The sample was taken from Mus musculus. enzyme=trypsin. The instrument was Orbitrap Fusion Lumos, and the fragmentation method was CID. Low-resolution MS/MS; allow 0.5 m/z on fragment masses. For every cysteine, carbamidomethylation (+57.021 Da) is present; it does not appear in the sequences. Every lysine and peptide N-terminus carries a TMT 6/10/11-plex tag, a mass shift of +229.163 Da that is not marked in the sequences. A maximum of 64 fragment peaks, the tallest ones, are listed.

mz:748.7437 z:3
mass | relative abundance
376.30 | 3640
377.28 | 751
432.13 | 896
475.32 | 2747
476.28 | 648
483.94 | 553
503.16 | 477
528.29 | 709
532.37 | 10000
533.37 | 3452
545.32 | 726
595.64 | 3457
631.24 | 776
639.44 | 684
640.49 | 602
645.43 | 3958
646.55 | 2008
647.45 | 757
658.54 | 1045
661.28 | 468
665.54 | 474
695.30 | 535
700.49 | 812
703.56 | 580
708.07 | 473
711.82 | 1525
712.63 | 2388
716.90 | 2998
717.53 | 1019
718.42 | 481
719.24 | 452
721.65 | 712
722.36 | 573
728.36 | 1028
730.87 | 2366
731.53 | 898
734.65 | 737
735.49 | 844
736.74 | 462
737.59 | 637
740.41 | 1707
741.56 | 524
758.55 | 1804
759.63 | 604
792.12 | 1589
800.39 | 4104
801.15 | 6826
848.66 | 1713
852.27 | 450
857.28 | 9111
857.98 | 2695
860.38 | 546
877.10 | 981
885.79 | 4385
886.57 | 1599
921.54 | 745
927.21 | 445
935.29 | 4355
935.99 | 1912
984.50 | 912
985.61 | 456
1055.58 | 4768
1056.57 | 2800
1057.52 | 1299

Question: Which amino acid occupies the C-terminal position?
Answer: The residue is lysine (K).

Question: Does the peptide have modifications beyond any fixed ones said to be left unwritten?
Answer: Modified: yes (oxidation on M2 and oxidation on M6).

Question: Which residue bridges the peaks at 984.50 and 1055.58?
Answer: Measured gap 71.08 versus residue mass 71.04: a match to alanine (A).

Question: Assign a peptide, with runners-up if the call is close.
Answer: VM(+15.99)YTPM(+15.99)APGNYLIGVK - 99%

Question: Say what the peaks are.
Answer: 376.30 y1+ | 377.28 y1+ 13C | 475.32 y2+ | 532.37 y3+ | 533.37 y3+ 13C | 595.64 y9++ | 639.44 b3+ | 645.43 y4+ | 646.55 y4+ 13C | 722.36 b4-H2O+ | 740.41 b4+ | 758.55 y5+ | 759.63 y5+ 13C | 800.39 b12++ | 857.28 b13++ | 885.79 b14++ | 921.54 y6+ | 935.29 b15++ | 984.50 b6+ | 985.61 b6+ 13C | 1055.58 b7+ | 1056.57 b7+ 13C

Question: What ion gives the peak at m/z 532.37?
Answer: The peak at m/z 532.37 belongs to y3+, i.e. the last 3 residues (GVK), charge 1+.

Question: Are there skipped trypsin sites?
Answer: No missed cleavages.

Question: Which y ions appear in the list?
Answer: y1, y2, y3, y4, y5, y6 and y9.